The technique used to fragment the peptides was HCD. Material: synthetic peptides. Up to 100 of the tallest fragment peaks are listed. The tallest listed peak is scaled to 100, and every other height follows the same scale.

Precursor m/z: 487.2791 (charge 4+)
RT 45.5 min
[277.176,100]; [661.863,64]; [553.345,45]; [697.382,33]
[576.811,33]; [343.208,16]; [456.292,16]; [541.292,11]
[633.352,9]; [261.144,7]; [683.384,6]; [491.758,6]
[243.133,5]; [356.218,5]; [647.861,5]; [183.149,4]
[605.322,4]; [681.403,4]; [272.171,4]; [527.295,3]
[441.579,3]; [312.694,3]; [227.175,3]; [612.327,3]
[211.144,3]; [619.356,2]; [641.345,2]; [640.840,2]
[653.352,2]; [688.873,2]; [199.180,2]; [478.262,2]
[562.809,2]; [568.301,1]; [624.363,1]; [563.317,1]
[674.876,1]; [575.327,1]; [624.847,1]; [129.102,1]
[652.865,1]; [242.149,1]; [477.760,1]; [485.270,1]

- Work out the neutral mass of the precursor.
  In daltons, 1945.087, from (m/z − 1.00728) × 4.

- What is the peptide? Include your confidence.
  1. KLQDVHNFVALGAPLAPR, probability 0.99

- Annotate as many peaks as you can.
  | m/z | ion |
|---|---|
| 183.149 | internal PL-28 |
| 211.144 | internal PL |
| 242.149 | internal LQ |
| 272.171 | y2 |
| 277.176 | y5^2 |
| 312.694 | y6^2 |
| 343.208 | y3 |
| 441.579 | b12^3 |
| 456.292 | y4 |
| 485.270 | b4 |
| 491.758 | b8^2 |
| 541.292 | b9^2 |
| 553.345 | y5 |
| 568.301 | b10-17^2 |
| 576.811 | b10^2 |
| 633.352 | b11^2 |
| 653.352 | b12-17^2 |
| 661.863 | b12^2 |
| 681.403 | y7 |
| 688.873 | b13-17^2 |
| 697.382 | b13^2 |

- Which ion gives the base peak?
  The peak at m/z 277.176 belongs to y5^2, i.e. the last 5 residues (PLAPR), charge 2+.